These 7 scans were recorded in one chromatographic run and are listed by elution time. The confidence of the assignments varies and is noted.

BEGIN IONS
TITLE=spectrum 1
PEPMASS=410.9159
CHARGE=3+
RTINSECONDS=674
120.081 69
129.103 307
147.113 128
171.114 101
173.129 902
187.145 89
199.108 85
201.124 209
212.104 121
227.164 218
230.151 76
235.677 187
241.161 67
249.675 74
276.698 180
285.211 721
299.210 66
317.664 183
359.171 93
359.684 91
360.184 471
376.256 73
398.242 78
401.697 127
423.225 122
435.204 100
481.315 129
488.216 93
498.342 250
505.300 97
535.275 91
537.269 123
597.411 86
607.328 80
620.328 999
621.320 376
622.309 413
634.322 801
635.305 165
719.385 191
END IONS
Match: KK[+14.0157]QVVPNFEK
Reliability: favoured, 65%
Other candidates: K[+14.0157]KQVVPNFEK - outside chance, 25%
Fragment ions (best match): 147.113 = y1 +K, 423.225 = y3 +FE, 537.269 = y4 +N, 634.322 = y5 +P, 317.664 = y5²⁺, 498.342 = b4, 249.675 = b4²⁺, 597.411 = b5 +V, 299.210 = b5²⁺, 129.103 = y1-H2O, 481.315 = b4-NH3, 241.161 = b4-NH3²⁺, 359.171 = internal PNF, 488.216 = internal PNFE, 120.081 = immonium F

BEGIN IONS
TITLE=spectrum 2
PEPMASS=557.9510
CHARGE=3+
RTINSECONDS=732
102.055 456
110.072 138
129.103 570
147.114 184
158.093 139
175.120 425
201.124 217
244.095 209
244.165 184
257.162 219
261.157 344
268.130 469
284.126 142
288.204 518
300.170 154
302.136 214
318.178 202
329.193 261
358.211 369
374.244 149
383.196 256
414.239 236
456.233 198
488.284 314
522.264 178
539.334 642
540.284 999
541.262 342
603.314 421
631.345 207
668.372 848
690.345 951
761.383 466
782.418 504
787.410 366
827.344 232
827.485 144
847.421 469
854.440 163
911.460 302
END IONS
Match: TRAPIENEASN[+0.9840]GLGNK
Reliability: secure, 99%
PTMs: deamidation on N11 | Bonds covered: 11 of 15
Fragment ions: 147.114 = y1 +K, 261.157 = y2 +N, 318.178 = y3 +G, 488.284 = y5 +GL, 603.314 = y6 +N[+0.9840], 690.345 = y7 +S, 761.383 = y8 +A, 329.193 = b3 +TRA, 539.334 = b5 +PI, 668.372 = b6 +E, 782.418 = b7 +N, 911.460 = b8 +E, 456.233 = b8²⁺, 129.103 = y1-H2O, 300.170 = y3-H2O, 414.239 = y4-NH3, 383.196 = b7-NH3²⁺, 244.095 = internal EN, 102.055 = immonium E

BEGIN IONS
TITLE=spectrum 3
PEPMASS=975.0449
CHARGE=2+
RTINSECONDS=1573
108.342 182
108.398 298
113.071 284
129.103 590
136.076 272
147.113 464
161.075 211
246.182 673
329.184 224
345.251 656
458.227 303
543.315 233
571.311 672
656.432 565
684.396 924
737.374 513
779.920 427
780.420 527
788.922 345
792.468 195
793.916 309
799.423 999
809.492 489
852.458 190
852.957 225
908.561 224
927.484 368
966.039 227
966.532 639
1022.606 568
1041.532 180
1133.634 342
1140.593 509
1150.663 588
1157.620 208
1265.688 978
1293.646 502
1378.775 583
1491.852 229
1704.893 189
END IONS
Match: KAEELLDQNVH[+15.9949]PTIVVK
Reliability: probable, 90%
PTMs: oxidation on H11 | Bonds covered: 12 of 16
Fragment ions: 147.113 = y1 +K, 246.182 = y2 +V, 345.251 = y3 +V, 656.432 = y6 +PTI, 809.492 = y7 +H[+15.9949], 908.561 = y8 +V, 1022.606 = y9 +N, 1150.663 = y10 +Q, 1265.688 = y11 +D, 1378.775 = y12 +L, 1491.852 = y13 +L, 329.184 = b3 +KAE, 458.227 = b4 +E, 571.311 = b5 +L, 684.396 = b6 +L, 799.423 = b7 +D, 927.484 = b8 +Q, 1041.532 = b9 +N, 1140.593 = b10 +V, 1293.646 = b11 +H[+15.9949], 852.458 = b15²⁺, 129.103 = y1-H2O, 792.468 = y7-NH3, 1133.634 = y10-NH3, 737.374 = b13-H2O²⁺, 793.916 = b14-H2O²⁺, 543.315 = a5, 966.039 = prec-H2O²⁺, 966.532 = prec-NH3²⁺, 852.957 = b15²⁺ M+1

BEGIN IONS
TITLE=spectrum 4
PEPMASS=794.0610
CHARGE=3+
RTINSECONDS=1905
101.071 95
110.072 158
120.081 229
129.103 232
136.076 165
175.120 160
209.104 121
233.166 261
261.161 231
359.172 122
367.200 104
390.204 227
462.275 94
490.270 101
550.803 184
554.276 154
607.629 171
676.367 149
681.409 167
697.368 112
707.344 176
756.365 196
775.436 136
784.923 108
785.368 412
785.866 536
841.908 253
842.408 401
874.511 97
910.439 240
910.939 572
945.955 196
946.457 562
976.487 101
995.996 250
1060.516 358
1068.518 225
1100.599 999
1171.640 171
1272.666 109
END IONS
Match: LFEVAHIFEADATSDTTARER at M+1
Reliability: probable, 90%
PTMs: none | Bonds covered: 9 of 20
Fragment ions: 175.120 = y1 +R, 367.200 = y6²⁺, 554.276 = y10²⁺, 785.368 = y14²⁺, 841.908 = y15²⁺ +I, 910.439 = y16²⁺ +H, 945.955 = y17²⁺ +A, 261.161 = b2 +LF, 390.204 = b3 +E, 697.368 = b6 +VAH, 233.166 = a2, 110.072 = immonium H, 120.081 = immonium F, 785.866 = y14²⁺ M+1, 842.408 = y15²⁺ M+1, 910.939 = y16²⁺ M+1, 946.457 = y17²⁺ M+1

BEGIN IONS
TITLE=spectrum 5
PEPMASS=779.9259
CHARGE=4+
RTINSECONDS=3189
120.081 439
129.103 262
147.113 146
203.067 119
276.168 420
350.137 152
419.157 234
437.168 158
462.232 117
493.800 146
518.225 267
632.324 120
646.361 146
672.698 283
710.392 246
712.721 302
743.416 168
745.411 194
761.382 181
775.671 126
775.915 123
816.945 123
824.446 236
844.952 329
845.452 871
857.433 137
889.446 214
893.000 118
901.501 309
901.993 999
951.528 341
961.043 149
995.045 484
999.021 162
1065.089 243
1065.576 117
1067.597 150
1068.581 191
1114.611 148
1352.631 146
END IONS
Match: IDREDASPVGGVHLDRLLALVQDALADTR at M+1
Reliability: uncertain, 60%
Fragment ions: 276.168 = y2 +TR, 462.232 = y4 +AD, 646.361 = y6 +AL, 761.382 = y7 +D, 889.446 = y8 +Q, 951.528 = y17-H2O²⁺

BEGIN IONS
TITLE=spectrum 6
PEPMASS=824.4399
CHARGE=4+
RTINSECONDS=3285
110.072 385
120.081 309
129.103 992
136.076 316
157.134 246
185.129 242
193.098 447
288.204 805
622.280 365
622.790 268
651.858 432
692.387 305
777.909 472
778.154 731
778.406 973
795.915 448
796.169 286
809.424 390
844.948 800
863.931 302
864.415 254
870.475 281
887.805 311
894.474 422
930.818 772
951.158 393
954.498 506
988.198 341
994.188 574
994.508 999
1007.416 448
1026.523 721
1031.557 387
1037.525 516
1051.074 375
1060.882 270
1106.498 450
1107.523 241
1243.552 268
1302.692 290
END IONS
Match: IAKEAEALRTALDALGDVVLHVESDDGTDLR at M+2
Reliability: uncertain, 60%
Fragment ions: 288.204 = y2 +LR, 1007.416 = y9, 1106.498 = y10 +V, 1243.552 = y11 +H, 622.280 = y11²⁺, 863.931 = y16²⁺, 951.158 = y27³⁺, 185.129 = b2 +IA, 157.134 = a2, 110.072 = immonium H

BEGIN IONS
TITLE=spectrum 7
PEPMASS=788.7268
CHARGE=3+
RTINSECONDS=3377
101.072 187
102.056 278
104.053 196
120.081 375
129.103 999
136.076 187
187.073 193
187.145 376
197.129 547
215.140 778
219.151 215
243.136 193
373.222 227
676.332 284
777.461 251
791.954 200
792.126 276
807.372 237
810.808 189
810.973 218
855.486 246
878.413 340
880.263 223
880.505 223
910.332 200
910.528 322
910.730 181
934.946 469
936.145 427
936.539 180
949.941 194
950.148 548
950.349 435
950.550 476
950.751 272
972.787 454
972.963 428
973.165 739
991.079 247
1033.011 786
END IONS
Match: EGIPVIWNAVVEEVMGDTEVR with a sodium ion in place of a proton (+21.982 Da) (unlocalised)
Reliability: uncertain, 40%
Fragment ions: 676.332 = y6, 807.372 = y7 +M, 878.413 = y15²⁺, 934.946 = y16²⁺ +I, 1033.011 = y18²⁺ +PV, 187.073 = b2 +EG, 102.056 = a1, 104.053 = immonium M

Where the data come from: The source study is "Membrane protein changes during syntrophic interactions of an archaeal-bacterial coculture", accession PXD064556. The study's record names Nitratidesulfovibrio vulgaris str. Hildenborough and Methanococcus maripaludis S2. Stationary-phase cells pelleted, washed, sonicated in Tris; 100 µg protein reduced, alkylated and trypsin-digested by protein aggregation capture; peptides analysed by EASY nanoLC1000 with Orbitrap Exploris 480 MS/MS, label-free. Experimental condition: material: whole cells; medium: CCMA medium, anaerobic, 37 °C; time: stationary phase. Digestion: trypsin. These are HCD spectra acquired on Orbitrap Exploris 480.